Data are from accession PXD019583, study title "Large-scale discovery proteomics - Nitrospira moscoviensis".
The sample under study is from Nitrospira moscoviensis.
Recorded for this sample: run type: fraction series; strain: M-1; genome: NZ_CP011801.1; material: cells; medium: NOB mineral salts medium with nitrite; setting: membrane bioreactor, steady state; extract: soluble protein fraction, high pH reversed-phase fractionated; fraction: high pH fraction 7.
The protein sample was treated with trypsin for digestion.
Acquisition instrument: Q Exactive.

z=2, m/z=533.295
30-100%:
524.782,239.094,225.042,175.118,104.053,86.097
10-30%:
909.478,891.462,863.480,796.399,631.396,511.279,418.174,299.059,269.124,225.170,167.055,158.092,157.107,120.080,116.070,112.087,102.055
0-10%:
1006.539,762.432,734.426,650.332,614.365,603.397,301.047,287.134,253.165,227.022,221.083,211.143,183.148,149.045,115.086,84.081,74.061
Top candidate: RLFTIMER
P(correct): 99%
PTMs: none | Share of listed intensity explained: 63% | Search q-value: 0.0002 | Observed mass: 1064.575 Da | Residues the ladder does not order: F3-I5
What each peak is: 175.118 = y1, 796.399 = y6, 909.478 = y7, 631.396 = b5, 762.432 = b6, 891.462 = b7, 157.107 = y1-H2O, 158.092 = y1-NH3, 287.134 = y2-NH3, 418.174 = y3-NH3, 253.165 = b2-NH3, 614.365 = b5-NH3, 603.397 = a5, 863.480 = a7, 524.782 = precursor-NH3^2, 74.061 = immonium T, 86.097 = immonium L/I, 102.055 = immonium E, 104.053 = immonium M, 112.087 = immonium R-NH3, 120.080 = immonium F